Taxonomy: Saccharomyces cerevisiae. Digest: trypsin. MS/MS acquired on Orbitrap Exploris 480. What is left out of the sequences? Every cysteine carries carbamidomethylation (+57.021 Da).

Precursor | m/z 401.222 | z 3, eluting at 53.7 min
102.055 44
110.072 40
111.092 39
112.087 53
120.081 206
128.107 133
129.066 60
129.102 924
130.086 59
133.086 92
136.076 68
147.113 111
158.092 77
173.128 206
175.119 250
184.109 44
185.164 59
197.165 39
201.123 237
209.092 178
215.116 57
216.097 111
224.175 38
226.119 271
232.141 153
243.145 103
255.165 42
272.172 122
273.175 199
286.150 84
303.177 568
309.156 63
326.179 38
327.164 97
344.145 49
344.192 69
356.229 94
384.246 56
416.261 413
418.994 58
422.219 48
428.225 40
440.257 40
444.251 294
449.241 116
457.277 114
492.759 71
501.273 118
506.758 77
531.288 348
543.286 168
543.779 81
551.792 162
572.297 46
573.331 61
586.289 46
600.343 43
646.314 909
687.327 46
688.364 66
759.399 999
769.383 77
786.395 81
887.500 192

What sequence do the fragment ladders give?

Precursor at m/z 401.222 and 3+, hence neutral mass 1200.644 Da.

We read the y series from the C-terminus, starting from water plus a proton (19.018):
y1 175.119: +156.101 = R
y2 232.141: +57.022 = G
y3 303.177: +71.036 = A
y4 416.261: +113.084 = L/I
y5 531.288: +115.027 = D
y6 646.314: +115.026 = D
y7 759.399: +113.085 = L/I
y8 887.500: +128.101 = K
From: last y ion; to: whole peptide (MH+); difference: 314.15 = a gap consistent with Q + W

b fragments, read from the N-terminus, starting with one proton (1.007):
b2 201.123: +200.116 = a gap consistent with L/I + S, or T + V
b ion 786.395: +585.272 = a gap, left open

Between the cleavages of b 201.123 and y 887.500, by the precursor mass: 114.04 = N

Together the steps give [200.116]NKLDDLAGR, with each open stretch written as its mass. L = Leu or Ile.

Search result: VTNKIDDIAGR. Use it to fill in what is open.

- VT: calculated 200.116, observed 200.116
The whole peptide comes to 1200.646 Da, against 1200.644 measured.

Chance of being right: 99%
Peaks accounted for: y7 at 759.399 | y6 at 646.314 | y3 at 303.177 | y4 at 416.261 | y5 at 531.288 | y8(2+) at 444.251 | y1 at 175.119 | b2 at 201.123 | a2 at 173.128 | y8 at 887.500 | y10-NH3(2+) at 543.286 | y10(2+) at 551.792 | y2 at 232.141 | y9(2+) at 501.273 | int(TNKI) at 457.277 | int(TN) at 216.097 | int(NK) at 243.145 | int(NKI) at 356.229 | y3-NH3 at 286.150 | b7 at 786.395 | y1-NH3 at 158.092 | y9-NH3(2+) at 492.759 | int(TNK) at 344.192 | int(AG) at 129.066 | y2-NH3 at 215.116 | imm R-NH3 at 112.087 | int(IDD) at 344.145